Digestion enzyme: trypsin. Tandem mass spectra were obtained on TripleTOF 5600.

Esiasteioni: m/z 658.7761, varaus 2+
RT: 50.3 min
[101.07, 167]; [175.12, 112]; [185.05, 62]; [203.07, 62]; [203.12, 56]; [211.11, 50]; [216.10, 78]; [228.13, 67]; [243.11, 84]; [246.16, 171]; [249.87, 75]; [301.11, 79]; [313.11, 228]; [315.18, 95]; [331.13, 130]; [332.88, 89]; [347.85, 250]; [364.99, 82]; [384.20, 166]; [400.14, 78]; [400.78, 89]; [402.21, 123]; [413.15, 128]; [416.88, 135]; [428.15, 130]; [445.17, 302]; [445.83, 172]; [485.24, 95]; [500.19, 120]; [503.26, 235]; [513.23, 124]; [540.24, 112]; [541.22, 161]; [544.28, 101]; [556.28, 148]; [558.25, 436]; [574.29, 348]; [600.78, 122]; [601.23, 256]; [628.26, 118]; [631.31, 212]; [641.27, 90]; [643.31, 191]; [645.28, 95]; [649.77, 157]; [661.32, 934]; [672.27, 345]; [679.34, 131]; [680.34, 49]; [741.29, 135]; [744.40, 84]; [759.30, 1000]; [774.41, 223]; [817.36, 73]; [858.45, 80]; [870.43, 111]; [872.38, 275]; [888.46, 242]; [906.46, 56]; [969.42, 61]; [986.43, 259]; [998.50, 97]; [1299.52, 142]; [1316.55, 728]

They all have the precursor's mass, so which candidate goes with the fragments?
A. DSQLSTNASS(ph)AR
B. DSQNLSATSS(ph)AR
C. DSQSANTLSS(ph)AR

Choose B, DSQNLSATSS(ph)AR.

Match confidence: 95%
Fragment matches: y1 175.12, y2 246.16, y3 413.15, y4 500.19, y5 601.23, y6 672.27, y7 759.30, y8 872.38, y9 986.43, b2 203.07, b3 331.13, b4 445.17, b5 558.25, b6 645.28, b8 817.36, y3-H3PO4 315.18, y4-H3PO4 402.21, y5-H3PO4 503.26, y6-H3PO4 574.29, y7-H3PO4 661.32, y7-H2O 741.29, y8-H3PO4 774.41, y9-H3PO4 888.46, y9-NH3 969.42, b2-H2O 185.05, b3-H2O 313.11, b4-NH3 428.15, b5-H2O 540.24, b5-NH3 541.22, b6-NH3 628.26, prec-H2O++ 649.77, prec 1316.55, internal NL 228.13, internal QN 243.11